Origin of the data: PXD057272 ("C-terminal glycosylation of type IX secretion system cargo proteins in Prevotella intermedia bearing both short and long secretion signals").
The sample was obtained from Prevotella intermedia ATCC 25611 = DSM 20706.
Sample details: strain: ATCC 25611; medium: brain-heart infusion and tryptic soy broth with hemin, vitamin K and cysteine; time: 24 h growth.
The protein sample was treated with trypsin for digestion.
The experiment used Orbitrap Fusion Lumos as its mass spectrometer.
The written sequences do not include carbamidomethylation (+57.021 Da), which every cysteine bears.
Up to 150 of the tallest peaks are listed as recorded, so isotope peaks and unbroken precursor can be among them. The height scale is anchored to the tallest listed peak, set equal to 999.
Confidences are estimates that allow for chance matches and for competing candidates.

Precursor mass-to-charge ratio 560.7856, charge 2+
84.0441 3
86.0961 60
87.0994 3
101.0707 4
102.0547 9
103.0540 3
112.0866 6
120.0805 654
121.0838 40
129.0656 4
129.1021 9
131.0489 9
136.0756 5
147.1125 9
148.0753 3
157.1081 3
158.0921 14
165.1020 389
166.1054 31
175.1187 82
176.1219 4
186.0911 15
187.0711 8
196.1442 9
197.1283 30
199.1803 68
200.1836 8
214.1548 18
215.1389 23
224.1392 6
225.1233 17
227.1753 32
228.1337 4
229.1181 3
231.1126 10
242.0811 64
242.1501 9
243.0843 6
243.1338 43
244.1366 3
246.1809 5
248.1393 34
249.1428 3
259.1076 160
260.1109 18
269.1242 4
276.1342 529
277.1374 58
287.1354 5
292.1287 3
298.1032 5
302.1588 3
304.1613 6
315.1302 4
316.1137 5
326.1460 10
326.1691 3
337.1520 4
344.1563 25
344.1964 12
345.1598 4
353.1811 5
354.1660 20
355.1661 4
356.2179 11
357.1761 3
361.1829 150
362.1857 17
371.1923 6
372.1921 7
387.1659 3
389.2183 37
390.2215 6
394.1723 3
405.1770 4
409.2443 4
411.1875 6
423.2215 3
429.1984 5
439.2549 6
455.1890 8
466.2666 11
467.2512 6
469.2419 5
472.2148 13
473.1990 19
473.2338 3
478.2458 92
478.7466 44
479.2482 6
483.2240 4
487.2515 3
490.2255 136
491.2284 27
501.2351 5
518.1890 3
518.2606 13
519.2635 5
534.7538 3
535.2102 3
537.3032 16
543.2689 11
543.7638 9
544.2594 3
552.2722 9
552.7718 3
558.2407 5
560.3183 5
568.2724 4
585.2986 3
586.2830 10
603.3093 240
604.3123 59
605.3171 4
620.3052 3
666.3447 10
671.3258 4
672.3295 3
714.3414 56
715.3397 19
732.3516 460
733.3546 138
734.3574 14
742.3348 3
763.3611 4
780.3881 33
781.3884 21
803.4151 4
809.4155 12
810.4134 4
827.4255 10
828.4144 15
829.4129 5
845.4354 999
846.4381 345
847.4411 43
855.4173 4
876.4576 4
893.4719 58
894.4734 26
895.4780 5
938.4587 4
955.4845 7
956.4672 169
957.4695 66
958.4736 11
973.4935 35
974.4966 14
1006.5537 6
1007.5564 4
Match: FQIEIEGER, almost certain, 99%
Mods: none
Molecular formula: C49H77N13O17
Calculated mass: 1119.5560 Da
Precursor error: +0.5 ppm
Cleavages seen: 8 of 8
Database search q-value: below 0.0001
Order not shown by the fragments: none
Annotated peaks: [(845.4354, "y7"), (120.0805, "Imm-F"), (276.1342, "b2"), (732.3516, "y6"), (846.4381, "y7 isotope"), (603.3093, "y5"), (956.4672, "y8-NH3"), (259.1076, "b2-NH3"), (361.1829, "y3"), (733.3546, "y6 isotope"), (490.2255, "y4"), (478.2458, "y8-H2O^2+"), (175.1187, "y1"), (957.4695, "y8-NH3 isotope"), (86.0961, "Imm-L/I"), (604.3123, "y5 isotope"), (277.1374, "b2 isotope"), (714.3414, "y6-H2O"), (478.7466, "y8-H2O^2+ isotope"), (847.4411, "y7 2nd isotope"), (243.1338, "int(IE)"), (121.0838, "Imm-F isotope"), (389.2183, "b3"), (973.4935, "y8"), (248.1393, "a2"), (491.2284, "y4 isotope"), (344.1563, "y3-NH3"), (215.1389, "int(IE-CO)"), (715.3397, "y6-H2O isotope"), (473.1990, "y4-NH3"), (260.1109, "b2-NH3 isotope"), (214.1548, "int(QI-CO)"), (362.1857, "y3 isotope"), (225.1233, "int(IE-H2O)"), (828.4144, "y7-NH3"), (734.3574, "y6 2nd isotope"), (974.4966, "y8 isotope"), (158.0921, "y1-NH3"), (472.2148, "y4-H2O"), (518.2606, "b4"), (356.2179, "int(IEI)"), (958.4736, "y8-NH3 2nd isotope"), (586.2830, "y5-NH3"), (827.4255, "y7-H2O"), (552.2722, "precursor-NH3^2+"), (102.0547, "Imm-E"), (242.1501, "int(QI)"), (187.0711, "int(EG)"), (955.4845, "y8-H2O"), (372.1921, "b3-NH3"), (371.1923, "int(QIE)"), (112.0866, "Imm-R-NH3"), (304.1613, "y2"), (390.2215, "b3 isotope"), (479.2482, "y8-H2O^2+ 2nd isotope"), (501.2351, "b4-NH3"), (429.1984, "int(EIEG)"), (353.1811, "int(QIE-H2O)"), (298.1032, "int(EGE-H2O)"), (519.2635, "b4 isotope"), (316.1137, "int(EGE)"), (829.4129, "y7-NH3 isotope"), (287.1354, "y2-NH3"), (345.1598, "y3-NH3 isotope"), (176.1219, "y1 isotope"), (605.3171, "y5 2nd isotope"), (101.0707, "Imm-Q"), (157.1081, "y1-H2O"), (552.7718, "precursor-NH3^2+ isotope"), (249.1428, "a2 isotope"), (244.1366, "int(IE) isotope"), (302.1588, "y5^2+"), (423.2215, "y7^2+"), (487.2515, "y8^2+"), (585.2986, "y5-H2O"), (87.0994, "Imm-L/I isotope"), (84.0441, "Imm-E-H2O")]
Further peaks fit a co-eluting peptide: LLLNEAGYVK, 2+, precursor 560.32. Ions: y1 147.1125, b2 227.1753, y2 246.1809, y3 409.2443, y4 466.2666, y5 537.3032, y6 666.3447, y7 780.3881, y8 893.4719, y9 1006.5537